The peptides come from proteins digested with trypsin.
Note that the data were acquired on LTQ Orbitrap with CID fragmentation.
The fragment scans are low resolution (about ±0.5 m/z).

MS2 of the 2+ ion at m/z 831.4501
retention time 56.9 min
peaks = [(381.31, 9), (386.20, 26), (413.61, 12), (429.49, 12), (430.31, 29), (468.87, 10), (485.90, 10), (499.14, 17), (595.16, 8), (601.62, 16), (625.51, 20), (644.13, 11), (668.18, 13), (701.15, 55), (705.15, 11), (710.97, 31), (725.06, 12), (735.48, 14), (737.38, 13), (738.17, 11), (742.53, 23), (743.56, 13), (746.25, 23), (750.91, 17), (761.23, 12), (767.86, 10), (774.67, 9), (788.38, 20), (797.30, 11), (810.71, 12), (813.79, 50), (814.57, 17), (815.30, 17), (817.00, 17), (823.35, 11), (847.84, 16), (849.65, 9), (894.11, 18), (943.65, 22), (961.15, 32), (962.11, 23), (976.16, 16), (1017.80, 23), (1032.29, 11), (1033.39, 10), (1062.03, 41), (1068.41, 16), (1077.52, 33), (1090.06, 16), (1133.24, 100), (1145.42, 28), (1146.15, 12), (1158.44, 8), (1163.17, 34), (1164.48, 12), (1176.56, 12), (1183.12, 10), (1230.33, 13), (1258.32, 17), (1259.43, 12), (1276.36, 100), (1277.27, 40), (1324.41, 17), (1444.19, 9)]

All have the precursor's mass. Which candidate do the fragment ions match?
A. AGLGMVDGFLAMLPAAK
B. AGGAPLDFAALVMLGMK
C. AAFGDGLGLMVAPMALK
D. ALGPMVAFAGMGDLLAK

A

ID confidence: very strong
Explained peaks:
- 386.20: y4
- 499.14: y5
- 644.13: b7
- 701.15: y7 or b8
- 710.97: y14²⁺
- 797.30: y8-NH3
- 961.15: y9 or b10
- 1032.29: b11
- 1133.24: y11
- 1145.42: b12-H2O
- 1163.17: b12
- 1258.32: b13-H2O
- 1259.43: b13-H2O M+1
- 1276.36: b13
- 1277.27: b13 M+1